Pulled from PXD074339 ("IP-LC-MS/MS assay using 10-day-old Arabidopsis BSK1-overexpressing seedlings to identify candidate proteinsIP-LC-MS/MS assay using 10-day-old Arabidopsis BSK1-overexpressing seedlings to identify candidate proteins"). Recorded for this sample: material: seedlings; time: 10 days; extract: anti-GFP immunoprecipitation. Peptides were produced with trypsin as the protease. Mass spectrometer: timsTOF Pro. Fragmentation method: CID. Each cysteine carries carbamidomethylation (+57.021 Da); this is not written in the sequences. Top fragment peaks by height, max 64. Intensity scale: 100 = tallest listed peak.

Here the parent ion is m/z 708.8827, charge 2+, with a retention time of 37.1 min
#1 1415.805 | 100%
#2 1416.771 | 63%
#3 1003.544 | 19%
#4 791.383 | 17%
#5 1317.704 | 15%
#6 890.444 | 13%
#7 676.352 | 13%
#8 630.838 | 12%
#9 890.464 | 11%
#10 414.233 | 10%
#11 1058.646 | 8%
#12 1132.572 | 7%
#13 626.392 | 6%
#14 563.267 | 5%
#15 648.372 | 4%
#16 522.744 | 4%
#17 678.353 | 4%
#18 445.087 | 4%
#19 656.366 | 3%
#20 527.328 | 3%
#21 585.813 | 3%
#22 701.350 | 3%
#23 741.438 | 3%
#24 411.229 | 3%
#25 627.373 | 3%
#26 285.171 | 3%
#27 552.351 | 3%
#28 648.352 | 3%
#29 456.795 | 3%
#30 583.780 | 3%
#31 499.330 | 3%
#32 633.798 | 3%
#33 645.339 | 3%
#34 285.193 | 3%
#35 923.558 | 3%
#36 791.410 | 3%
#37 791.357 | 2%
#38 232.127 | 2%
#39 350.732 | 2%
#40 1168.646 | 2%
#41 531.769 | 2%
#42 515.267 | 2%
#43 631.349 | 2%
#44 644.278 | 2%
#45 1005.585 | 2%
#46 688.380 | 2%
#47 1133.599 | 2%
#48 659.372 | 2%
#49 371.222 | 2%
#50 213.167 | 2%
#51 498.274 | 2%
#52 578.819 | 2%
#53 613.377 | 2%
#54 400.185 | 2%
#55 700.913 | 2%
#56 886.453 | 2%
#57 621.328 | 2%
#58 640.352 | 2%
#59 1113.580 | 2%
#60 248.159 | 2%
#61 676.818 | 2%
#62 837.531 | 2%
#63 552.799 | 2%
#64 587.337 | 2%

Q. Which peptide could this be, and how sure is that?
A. VGKEIVDLCLDR [99%]

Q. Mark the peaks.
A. 563.267 (y4), 676.352 (y5), 791.383 (y6), 890.444 (y7), 1003.544 (y8), 1132.572 (y9), 630.838 (y10++), 1317.704 (y11), 285.193 (b3), 414.233 (b4), 527.328 (b5), 626.392 (b6), 499.330 (a5), 1416.771 (p)

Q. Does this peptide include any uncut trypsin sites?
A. Total missed: 1 (after K3).

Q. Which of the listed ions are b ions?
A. b3, b4, b5 and b6.

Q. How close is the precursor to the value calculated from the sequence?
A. Referenced to the computed m/z of 708.8794, the error is +4.7 ppm.

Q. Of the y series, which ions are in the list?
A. y4, y5, y6, y7, y8, y9, y10 and y11.